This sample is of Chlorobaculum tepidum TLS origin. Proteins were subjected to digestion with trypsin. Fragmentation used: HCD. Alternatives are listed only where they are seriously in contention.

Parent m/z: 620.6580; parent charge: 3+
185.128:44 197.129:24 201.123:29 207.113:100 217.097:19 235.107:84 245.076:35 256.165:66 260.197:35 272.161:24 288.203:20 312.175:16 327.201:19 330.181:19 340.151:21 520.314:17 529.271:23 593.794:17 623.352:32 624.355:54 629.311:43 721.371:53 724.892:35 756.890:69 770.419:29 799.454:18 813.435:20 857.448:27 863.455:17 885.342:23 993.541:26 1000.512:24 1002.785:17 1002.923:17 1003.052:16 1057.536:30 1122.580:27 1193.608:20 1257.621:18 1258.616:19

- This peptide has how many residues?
  The peptide is 17 residues long.

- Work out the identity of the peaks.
  y2 at 260.197; y4 at 520.314; y7 at 863.455; y8 at 1000.512; y9 at 1057.536; y9(2+) at 529.271; y10(2+) at 593.794; y11 at 1257.621; y11(2+) at 629.311; y13(2+) at 721.371; y14(2+) at 756.890; y15(2+) at 813.435; b2 at 235.107; y7-CH4SO at 799.454; y9-CH4SO at 993.541; y10-CH4SO at 1122.580; y14-CH4SO(2+) at 724.892; b2-H2O at 217.097; b3-H2O at 330.181; a2 at 207.113; int(IA) at 185.128; int(SI) at 201.123; int(IAA) at 256.165; int(SIA) at 272.161; int(AALA) at 327.201; y11 13C at 1258.616

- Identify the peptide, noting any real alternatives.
  1. FSIAALAEGHDVEM(+15.99)LLK (confident, 99%)

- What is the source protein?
  1-deoxy-D-xylulose 5-phosphate reductoisomerase (dxr, Q8KG43), residues 28 to 44.

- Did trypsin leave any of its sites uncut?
  No missed sites.